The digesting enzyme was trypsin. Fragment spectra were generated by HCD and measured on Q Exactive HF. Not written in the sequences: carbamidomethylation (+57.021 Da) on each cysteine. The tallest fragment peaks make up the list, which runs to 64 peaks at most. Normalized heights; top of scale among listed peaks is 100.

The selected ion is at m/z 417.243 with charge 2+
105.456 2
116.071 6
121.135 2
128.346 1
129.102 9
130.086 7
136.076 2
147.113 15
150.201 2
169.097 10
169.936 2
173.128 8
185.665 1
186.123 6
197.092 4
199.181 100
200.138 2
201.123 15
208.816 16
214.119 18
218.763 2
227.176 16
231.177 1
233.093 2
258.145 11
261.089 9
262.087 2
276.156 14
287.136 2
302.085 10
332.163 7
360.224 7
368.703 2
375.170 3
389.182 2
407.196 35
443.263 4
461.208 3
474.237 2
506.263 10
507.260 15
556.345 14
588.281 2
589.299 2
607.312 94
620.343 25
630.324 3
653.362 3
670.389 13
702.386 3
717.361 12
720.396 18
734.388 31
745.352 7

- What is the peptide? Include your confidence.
  LITVMEK (0.99)

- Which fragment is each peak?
  y1-H2O (129.102), y1-NH3 (130.086), y1 (147.113), int(TV-CO) (173.128), a2 (199.181), int(TV) (201.123), b2 (227.176), int(ME-CO) (233.093), y2-H2O (258.145), int(ME) (261.089), y2 (276.156), int(TVM) (332.163), y3-H2O (389.182), y3 (407.196), int(TVME) (461.208), y4 (506.263), y5-H2O (589.299), y5 (607.312), y6-H2O (702.386), y6 (720.396)
Probably co-isolated: VNIM[Oxidation]NVK, 2+, precursor 417.23. Ions: b2 (214.119), y3 (360.224), b4 (474.237), y4 (507.260), b5 (588.281), y5 (620.343), y6 (734.388)